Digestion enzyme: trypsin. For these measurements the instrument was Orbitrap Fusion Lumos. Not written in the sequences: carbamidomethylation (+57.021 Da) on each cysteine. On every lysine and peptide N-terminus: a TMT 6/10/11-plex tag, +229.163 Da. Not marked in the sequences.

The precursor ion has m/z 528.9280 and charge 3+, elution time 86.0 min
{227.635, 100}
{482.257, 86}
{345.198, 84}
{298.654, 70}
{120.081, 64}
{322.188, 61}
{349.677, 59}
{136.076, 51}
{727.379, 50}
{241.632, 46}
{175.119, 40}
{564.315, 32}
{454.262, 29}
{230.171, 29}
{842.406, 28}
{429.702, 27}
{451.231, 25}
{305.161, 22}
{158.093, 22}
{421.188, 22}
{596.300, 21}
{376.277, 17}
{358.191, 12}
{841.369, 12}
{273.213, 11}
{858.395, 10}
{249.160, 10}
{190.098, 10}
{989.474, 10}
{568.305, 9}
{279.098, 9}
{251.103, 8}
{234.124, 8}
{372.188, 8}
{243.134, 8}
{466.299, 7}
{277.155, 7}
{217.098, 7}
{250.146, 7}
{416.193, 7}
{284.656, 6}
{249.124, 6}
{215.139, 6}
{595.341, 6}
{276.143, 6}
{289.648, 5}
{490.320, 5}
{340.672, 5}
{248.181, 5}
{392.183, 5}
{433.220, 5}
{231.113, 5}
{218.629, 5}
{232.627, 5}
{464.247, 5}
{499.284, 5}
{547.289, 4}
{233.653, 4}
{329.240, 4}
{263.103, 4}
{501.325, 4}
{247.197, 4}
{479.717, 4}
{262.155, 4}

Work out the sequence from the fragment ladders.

The precursor sits at m/z 528.9280 with charge 3+, so the neutral mass is 1583.762 Da.

The y-ion series, read from the C-terminus, with a start of 19.018 (water plus a proton):
y1 175.119: +156.101 = R
y2 322.188: +147.069 = F
y3 451.231: +129.043 = E
y4 564.315: +113.084 = L/I
y5 727.379: +163.064 = Y
y6 842.406: +115.027 = D
y7 989.474: +147.068 = F
From the final y ion to the whole peptide (MH+): 595.30 = residues left unassigned

b ions read from the N-terminal end; the starting point is a proton (1.007):
b1 345.198: +344.191 = D with the terminal +229.16
b2 482.257: +137.059 = H
b3 596.300: +114.043 = N
b5 858.395: +262.095 = a gap, perhaps D + F, or M + M

It matches DHNFDYLEFR, which is 1583.757 Da by calculation. The masses do not tell L from I, so that choice is not read from the ladders.

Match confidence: 99%
Peak identities:
m/z 120.081: Imm-F
m/z 136.076: Imm-Y
m/z 158.093: y1-NH3
m/z 175.119: y1
m/z 215.139: internal LE-CO
m/z 230.171: intact tag
m/z 232.627: b2-H2O^2
m/z 241.632: b2^2
m/z 243.134: internal LE
m/z 249.160: internal YL-CO
m/z 251.103: internal DY-CO
m/z 263.103: internal FD
m/z 277.155: internal YL
m/z 279.098: internal DY
m/z 289.648: b3-H2O^2
m/z 298.654: b3^2
m/z 305.161: y2-NH3
m/z 322.188: y2
m/z 345.198: b1
m/z 372.188: b4^2
m/z 392.183: internal DYL
m/z 421.188: b5-NH3^2
m/z 429.702: b5^2
m/z 433.220: y3-H2O
m/z 451.231: y3
m/z 454.262: a2
m/z 464.247: b2-H2O
m/z 482.257: b2
m/z 547.289: y4-NH3
m/z 564.315: y4
m/z 568.305: a3
m/z 596.300: b3
m/z 727.379: y5
m/z 841.369: b5-NH3
m/z 842.406: y6
m/z 858.395: b5
m/z 989.474: y7